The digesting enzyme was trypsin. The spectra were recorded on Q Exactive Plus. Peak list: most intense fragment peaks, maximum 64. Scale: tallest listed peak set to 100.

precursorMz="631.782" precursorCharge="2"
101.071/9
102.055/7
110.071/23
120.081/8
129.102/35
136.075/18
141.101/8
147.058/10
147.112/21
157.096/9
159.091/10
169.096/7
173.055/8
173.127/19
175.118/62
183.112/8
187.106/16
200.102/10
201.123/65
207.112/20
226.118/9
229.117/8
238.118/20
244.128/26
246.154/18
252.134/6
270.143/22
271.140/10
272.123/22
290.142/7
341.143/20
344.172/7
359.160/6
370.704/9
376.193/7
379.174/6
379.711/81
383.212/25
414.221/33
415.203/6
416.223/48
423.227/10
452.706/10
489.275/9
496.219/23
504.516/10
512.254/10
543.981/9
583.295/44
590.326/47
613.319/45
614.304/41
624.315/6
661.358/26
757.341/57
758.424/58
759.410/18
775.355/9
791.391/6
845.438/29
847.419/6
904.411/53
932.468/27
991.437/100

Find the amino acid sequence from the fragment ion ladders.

The precursor at m/z 631.782 with charge 2+ has a neutral mass of 1261.549 Da.

Reading the y ions from the C-terminus, with water plus a proton (19.018) as the start:
y1 175.118: +156.100 = R
y2 246.154: +71.036 = A
y3 383.212: +137.058 = H
y4 512.254: +129.042 = E
y5 583.295: +71.041 = A
y ion 757.341: +174.046 = tentatively S + S
y ion 904.411: +147.070 = F
y ion 991.437: +87.026 = S
How far from the last y ion to MH+? 271.12 = a gap that may be D + R (this step gives no order)

b ladder, read from the N-terminal end, beginning with a proton (1.007):
b2 173.055: +172.048 = a gap that may be D + G (this step gives no order)
b3 272.123: +99.068 = V
b4 359.160: +87.037 = S

Reading, N- to C-terminus: <172.048>VSF<174.046>AEHAR (unresolved stretches are given as masses).

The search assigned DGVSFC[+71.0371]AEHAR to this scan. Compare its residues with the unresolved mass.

- DG: calculated 172.048, observed 172.048
- C[+71.0371]: calculated 174.046, observed 174.046
Calculated mass 1261.551 Da; observed 1261.549 Da.

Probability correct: 90%
Marked peaks: y(1) (175.118), y(2) (246.154), y(3) (383.212), y(4) (512.254), y(5) (583.295), y(6) (757.341), y(6)^2+ (379.174), y(7) (904.411), y(7)^2+ (452.706), y(8) (991.437), y(8)^2+ (496.219), b(2) (173.055), b(3) (272.123), b(4) (359.160), b(4)-H2O (341.143), a(3) (244.128), immonium E (102.055), immonium H (110.071), immonium F (120.081)